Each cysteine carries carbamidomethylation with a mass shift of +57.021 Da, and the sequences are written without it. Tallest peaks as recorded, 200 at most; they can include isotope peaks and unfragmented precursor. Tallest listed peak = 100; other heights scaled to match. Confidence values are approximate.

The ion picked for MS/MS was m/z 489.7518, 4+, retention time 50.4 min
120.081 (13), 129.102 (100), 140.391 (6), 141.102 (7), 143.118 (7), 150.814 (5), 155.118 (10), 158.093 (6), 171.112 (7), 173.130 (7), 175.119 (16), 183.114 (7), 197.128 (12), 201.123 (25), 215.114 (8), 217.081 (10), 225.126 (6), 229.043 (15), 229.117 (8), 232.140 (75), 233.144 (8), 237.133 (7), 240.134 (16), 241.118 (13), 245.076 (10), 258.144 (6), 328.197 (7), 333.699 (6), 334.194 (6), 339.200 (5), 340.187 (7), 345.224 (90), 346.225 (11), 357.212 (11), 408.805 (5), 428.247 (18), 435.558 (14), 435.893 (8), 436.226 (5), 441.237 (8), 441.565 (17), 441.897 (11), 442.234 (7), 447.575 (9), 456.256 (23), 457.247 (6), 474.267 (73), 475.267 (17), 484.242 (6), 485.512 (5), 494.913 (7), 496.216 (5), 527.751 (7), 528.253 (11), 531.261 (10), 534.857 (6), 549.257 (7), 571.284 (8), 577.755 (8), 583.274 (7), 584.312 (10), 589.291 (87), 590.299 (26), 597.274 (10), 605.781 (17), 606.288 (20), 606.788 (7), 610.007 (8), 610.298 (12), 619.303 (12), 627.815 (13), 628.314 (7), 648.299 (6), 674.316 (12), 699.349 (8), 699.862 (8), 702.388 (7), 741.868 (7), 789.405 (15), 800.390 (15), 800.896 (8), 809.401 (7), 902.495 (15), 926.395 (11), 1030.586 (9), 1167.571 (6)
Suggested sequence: KEVAMDDHKLSLDELGR, 0.99
Mods: none
Matched intensity: 63%
Cleavages seen: 14 of 16
Protein: Sodium/potassium-transporting ATPase subunit alpha-2 (ATP1A2, P50993)
Taxon: Homo sapiens
Measured neutral mass: 1954.978 Da
Fragment assignments:
345.224	y3
589.291	y5
232.140	y2
474.267	y4
590.299	y5 13C
201.123	internal-LS
456.256	y4-H2O
428.247	b4
475.267	y4 13C
240.134	b2-H2O
175.119	y1
800.390	y14++
789.405	y7
902.495	y8
627.815	b11++
241.118	b2-NH3
619.303	b11-NH3++
674.316	b6
926.395	b8
346.225	y3 13C
357.212	b3
245.076	internal-DE
217.081	internal-DE-CO
1030.586	y9
215.114	y2-NH3
229.117	internal-EV
800.896	y14++ 13C
571.284	y5-H2O
233.144	y2 13C
699.349	y12++
171.112	internal-VA
741.868	b13++
628.314	b11++ 13C
527.751	b9++
340.187	b3-NH3
143.118	internal-VA-CO
173.130	internal-LS-CO
183.114	internal-LS-H2O
494.913	b13+++
328.197	y3-NH3
1167.571	b10
258.144	b2
158.093	y1-NH3
457.247	y4-NH3
496.216	internal-DDHK
339.200	b3-H2O

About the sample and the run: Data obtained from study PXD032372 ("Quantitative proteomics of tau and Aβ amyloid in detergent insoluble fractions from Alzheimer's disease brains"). Origin (species): Homo sapiens. Experimental condition: material: frontal cortex; clinical group: Alzheimer's disease. Enzyme: Lys-N. For these measurements the instrument was Orbitrap Eclipse and fragmentation was done by HCD.